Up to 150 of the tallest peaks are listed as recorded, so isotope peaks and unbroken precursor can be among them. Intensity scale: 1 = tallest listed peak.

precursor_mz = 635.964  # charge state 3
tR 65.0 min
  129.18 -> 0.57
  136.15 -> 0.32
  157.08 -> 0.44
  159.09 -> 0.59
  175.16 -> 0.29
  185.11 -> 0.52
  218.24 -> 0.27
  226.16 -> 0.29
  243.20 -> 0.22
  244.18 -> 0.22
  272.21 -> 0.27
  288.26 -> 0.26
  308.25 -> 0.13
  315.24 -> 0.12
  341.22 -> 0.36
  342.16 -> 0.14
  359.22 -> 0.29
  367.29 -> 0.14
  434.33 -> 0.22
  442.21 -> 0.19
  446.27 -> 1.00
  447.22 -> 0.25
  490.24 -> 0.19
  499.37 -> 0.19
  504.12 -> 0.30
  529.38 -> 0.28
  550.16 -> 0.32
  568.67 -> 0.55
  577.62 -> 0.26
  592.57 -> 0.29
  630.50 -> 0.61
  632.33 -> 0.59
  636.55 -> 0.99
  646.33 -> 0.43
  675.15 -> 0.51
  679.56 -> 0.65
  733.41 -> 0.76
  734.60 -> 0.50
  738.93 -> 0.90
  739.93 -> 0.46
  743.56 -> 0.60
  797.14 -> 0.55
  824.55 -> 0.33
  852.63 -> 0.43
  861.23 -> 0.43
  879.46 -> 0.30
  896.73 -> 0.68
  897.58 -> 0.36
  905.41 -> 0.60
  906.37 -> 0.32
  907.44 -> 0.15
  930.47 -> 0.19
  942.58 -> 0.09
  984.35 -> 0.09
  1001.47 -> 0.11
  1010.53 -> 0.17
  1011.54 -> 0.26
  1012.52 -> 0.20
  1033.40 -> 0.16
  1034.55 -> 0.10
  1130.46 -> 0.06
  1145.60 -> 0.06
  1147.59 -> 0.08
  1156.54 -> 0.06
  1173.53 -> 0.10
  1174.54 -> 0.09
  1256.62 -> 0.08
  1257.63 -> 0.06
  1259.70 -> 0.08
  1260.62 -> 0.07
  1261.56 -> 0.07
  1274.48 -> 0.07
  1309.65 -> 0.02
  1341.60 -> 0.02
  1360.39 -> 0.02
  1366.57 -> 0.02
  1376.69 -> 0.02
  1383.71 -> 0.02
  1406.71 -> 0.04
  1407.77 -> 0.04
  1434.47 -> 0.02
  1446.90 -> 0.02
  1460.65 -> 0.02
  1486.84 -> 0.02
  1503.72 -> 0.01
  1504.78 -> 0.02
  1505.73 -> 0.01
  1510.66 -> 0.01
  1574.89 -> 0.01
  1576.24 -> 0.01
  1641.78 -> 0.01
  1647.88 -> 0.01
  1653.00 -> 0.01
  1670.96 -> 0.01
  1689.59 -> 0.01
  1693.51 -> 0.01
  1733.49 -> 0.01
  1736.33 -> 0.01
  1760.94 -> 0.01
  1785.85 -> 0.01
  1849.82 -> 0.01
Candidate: GPADTGFLNQGDTWSSPR (confidence 0.99)
PTMs: none | Share of listed intensity explained: 34% | Cleavages seen: 14 of 17 | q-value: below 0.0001 | Source protein: PH and SEC7 domain-containing protein 1 (Psd, Q5DTT2) | Location: 209-226 | Residues the ladder does not order: G1-A3, G11-D12
Fragment annotation: 157.08 y1-H2O, 159.09 imm(W), 175.16 y1, 226.16 b3, 272.21 y2, 341.22 b4, 359.22 y3, 367.29 y6^2, 442.21 b5, 446.27 y4, 447.22 y4+i, 499.37 b6, 632.33 y5, 646.33 b7, 733.41 y6, 905.41 y8, 906.37 y8+i, 1001.47 b10, 1033.40 y9, 1034.55 y9+i, 1130.46 y10-NH3, 1145.60 a12, 1147.59 y10, 1156.54 b12-NH3, 1173.53 b12, 1256.62 b13-H2O, 1257.63 b13-H2O+i, 1274.48 b13, 1460.65 b14

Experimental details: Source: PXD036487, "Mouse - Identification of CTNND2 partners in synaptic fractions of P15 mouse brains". Source organism: Mus musculus. The digesting enzyme was trypsin. Tandem mass spectra were obtained on Orbitrap Fusion by means of HCD fragmentation. Fragment tolerance: 0.5 m/z.